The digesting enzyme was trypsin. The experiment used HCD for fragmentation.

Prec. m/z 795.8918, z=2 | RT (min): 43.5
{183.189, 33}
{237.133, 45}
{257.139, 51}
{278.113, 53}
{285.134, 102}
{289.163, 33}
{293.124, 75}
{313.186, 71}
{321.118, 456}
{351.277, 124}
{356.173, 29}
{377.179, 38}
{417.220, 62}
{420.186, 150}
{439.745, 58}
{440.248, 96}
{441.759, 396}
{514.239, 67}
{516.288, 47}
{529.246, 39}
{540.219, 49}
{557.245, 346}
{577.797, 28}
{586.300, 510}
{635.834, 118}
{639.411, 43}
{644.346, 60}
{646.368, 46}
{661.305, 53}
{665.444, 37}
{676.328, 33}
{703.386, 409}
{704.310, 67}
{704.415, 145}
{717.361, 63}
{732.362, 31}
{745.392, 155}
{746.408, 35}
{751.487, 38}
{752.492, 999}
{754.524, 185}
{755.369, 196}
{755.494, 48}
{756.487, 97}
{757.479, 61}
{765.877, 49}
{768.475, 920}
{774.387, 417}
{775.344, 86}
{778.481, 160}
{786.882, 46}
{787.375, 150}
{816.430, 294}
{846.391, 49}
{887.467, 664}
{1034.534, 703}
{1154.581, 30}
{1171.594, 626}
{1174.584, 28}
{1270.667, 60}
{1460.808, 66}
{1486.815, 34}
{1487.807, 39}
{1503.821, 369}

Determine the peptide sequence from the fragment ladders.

Converting the precursor at m/z 795.8918 (2+) to neutral mass gives 1589.769 Da.

y series, read from the C-terminus, beginning at water plus a proton (19.018):
y2 289.163: +270.145 = a mass that would fit N + R
y3 417.220: +128.057 = Q
y4 516.288: +99.068 = V
y5 644.346: +128.058 = Q
y6 745.392: +101.046 = T
y7 816.430: +71.038 = A
y8 887.467: +71.037 = A
y9 1034.534: +147.067 = F
y10 1171.594: +137.060 = H
y11 1270.667: +99.073 = V
Between the last y ion and the whole peptide (MH+): 320.11 = residues not identified by this step

b series, read from the N-terminus, beginning at a proton (1.007):
b ion 321.118: +320.111 = residues not identified by this step
b ion 420.186: +99.068 = V
b ion 557.245: +137.059 = H
b ion 704.310: +147.065 = F
b ion 775.344: +71.034 = A
b ion 846.391: +71.047 = A

These steps get as far as [320.111 Da]VHFAATQVQ[270.145 Da], leaving the gaps open.

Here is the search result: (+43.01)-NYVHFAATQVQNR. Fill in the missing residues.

(+43.01)-NY weighs 320.112, for the gap of 320.111.
NR weighs 270.144, for the gap of 270.145.
Total: 1589.770 Da calculated, 1589.769 Da from the precursor.

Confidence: 0.99
Ion assignments:
internal VH	237.133
internal HF-CO	257.139
internal HF	285.134
y2	289.163
a2	293.124
b2	321.118
internal HFA	356.173
y3	417.220
b3	420.186
y4	516.288
b9-H2O²⁺	529.246
b4-NH3	540.219
b4	557.245
y10²⁺	586.300
y11²⁺	635.834
y5	644.346
b5	704.310
y12²⁺	717.361
y6	745.392
b6	775.344
prec-H2O²⁺	786.882
prec-NH3²⁺	787.375
y7	816.430
b7	846.391
y8	887.467
y9	1034.534
y10	1171.594
y11	1270.667